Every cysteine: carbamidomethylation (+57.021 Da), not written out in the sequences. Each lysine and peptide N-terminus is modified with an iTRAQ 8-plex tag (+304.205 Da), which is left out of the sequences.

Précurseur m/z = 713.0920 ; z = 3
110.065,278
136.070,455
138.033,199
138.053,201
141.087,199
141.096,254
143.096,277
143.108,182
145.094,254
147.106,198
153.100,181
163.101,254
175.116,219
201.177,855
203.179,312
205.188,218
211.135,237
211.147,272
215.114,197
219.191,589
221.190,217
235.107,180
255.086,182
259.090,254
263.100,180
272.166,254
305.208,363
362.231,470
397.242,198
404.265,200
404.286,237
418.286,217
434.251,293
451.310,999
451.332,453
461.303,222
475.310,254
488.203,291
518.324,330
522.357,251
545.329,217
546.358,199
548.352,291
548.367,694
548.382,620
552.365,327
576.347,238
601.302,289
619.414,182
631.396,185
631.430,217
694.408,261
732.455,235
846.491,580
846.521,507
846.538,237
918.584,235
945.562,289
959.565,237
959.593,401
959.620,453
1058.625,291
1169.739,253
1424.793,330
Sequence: VNLTNIPLVSYAPK, probability 99%
Modified residues: only the fixed ones | Theoretical neutral mass: 2136.2768 Da | Mass error: -10.6 ppm | Matched intensity: 23% | Bonds covered: 10 of 13 | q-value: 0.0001 | Residues the ladder does not order: P7-L8, V9-Y11
Labelled peaks: 451.310 y1, 548.367 y2, 846.491 b5, 959.593 b6, 518.324 b2, 694.408 y10-H2O 2+, 1169.739 b8, 404.286 b1, 732.455 b4, 397.242 int(PLVS), 631.396 b3, 619.414 y3

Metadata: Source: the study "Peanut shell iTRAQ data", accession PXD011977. Species: Arachis hypogaea. Recorded for this sample: run type: fraction series; material: shell; extract: high-pH reversed-phase peptide fraction; itraq channels: mixed treatment conditions. Proteins were subjected to digestion with trypsin. Spectrometer: TripleTOF 5600.